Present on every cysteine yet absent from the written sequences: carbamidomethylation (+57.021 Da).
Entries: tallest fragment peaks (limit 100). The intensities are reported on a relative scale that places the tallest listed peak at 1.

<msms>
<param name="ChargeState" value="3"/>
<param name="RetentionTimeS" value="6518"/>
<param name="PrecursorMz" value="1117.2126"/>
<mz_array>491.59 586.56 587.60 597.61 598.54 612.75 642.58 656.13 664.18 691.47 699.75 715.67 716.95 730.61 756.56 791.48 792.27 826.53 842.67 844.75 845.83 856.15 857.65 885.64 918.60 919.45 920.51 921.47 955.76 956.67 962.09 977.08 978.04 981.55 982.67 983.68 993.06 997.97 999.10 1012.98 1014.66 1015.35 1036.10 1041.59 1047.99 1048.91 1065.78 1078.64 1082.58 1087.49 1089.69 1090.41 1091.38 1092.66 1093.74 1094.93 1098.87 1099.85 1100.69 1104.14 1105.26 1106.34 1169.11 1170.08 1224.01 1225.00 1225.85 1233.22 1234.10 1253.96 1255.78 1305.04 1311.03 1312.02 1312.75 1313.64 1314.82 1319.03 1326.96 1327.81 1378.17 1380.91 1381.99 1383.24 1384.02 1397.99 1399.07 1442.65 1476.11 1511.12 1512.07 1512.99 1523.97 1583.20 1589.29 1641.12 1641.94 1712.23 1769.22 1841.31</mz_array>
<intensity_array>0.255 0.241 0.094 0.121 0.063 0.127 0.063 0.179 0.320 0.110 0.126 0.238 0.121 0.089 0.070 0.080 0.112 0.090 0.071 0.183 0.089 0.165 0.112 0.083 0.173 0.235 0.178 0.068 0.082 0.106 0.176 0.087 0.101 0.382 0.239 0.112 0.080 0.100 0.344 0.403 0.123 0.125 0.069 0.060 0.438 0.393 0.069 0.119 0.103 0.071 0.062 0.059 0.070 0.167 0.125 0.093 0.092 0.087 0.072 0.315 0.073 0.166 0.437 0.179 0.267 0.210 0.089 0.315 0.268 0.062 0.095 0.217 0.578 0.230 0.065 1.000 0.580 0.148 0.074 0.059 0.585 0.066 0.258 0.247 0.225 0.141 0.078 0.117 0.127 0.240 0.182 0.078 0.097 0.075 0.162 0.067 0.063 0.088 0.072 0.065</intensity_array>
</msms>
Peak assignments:
- y8(2+), 491.59
- y5, 586.56
- y5 13C, 587.60
- b5, 597.61
- b5 13C, 598.54
- y10(2+), 612.75
- y11(2+), 656.13
- b11(2+), 664.18
- b12(2+), 699.75
- y6, 715.67
- y7, 844.75
- y7 13C, 845.83
- y15(2+), 856.15
- a7, 857.65
- b7, 885.64
- y8, 981.55
- y8 13C, 982.67
- y18(2+), 1012.98
- b8, 1014.66
- y21(2+), 1169.11
- y10, 1224.01
- y10 13C, 1225.00
- y22(2+), 1233.22
- b22(2+), 1253.96
- b10, 1255.78
- y11, 1311.03
- y11 13C, 1312.02
- b11, 1326.96
- b11 13C, 1327.81
- b12-17, 1380.91
- y12, 1381.99
- b12, 1397.99
- b12 13C, 1399.07
- y13 or b13, 1511.12
- b15, 1769.22
Call: [Gln->pyro-Glu]-QVEQEKCELQAALEEAEASLEHEEGKILR
Confidence in the match: 0.50
Alternatives: [Gln->pyro-Glu]-QVEQEKCEIQAALEEAEASLEHEEGKILR - 0.50
The sequence fits with Ile and with Leu.

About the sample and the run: Biological source: Mus musculus. Sample details: strain: C57BL/6J; material: soleus muscle; treatment: hindlimb unloading. Peptides were produced with trypsin as the protease. The data come from LTQ Orbitrap Elite. Fragment m/z values are accurate only to about 0.5.